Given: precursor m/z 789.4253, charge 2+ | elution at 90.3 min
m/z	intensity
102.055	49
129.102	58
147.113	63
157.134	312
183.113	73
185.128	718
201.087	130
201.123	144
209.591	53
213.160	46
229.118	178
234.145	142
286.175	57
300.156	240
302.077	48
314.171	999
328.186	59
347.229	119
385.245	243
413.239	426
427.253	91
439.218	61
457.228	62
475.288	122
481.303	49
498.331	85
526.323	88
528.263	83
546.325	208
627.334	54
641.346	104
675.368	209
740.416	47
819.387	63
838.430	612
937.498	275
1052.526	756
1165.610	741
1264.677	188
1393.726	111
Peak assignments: Imm-E 102.06, y_1-H2O 129.10, y_1 147.11, a_2 157.13, internal LS-H2O 183.11, b_2 185.13, internal AE 201.09, internal LS 201.12, internal VL 213.16, internal EV 229.12, y_2 234.15, a_3 286.18, internal AEV 300.16, b_3 314.17, internal VLD 328.19, y_3 347.23, a_4 385.25, b_4 413.24, internal VLDV 427.25, internal EVLD 457.23, y_4 475.29, a_5 498.33, b_5 526.32, y_5 546.33, b_6 641.35, y_6 675.37, b_7 740.42, y_7 838.43, y_8 937.50, y_9 1052.53, y_10 1165.61, y_11 1264.68, y_12 1393.73
Hits: {"LAEVLDVYEAQLSK": "confident"}
Chemical formula: C71H116N16O24; Calculated monoisotopic mass: 1576.8348 Da; Explained intensity: 95%; Cleavages seen: 12 of 13; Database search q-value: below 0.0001; Precursor neutral mass: 1576.836 Da; Residues whose order the peaks leave open: L1-A2

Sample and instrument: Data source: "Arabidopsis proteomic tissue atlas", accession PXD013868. Taxon: Arabidopsis thaliana. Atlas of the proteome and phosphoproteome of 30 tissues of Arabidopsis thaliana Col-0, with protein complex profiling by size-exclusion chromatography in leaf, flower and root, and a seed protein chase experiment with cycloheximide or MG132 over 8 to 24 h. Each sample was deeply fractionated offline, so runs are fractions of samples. Recorded for this sample: strain: Columbia-0; genotype: wild type. Peptides were produced with trypsin as the protease. Instrument: Q Exactive HF, HCD.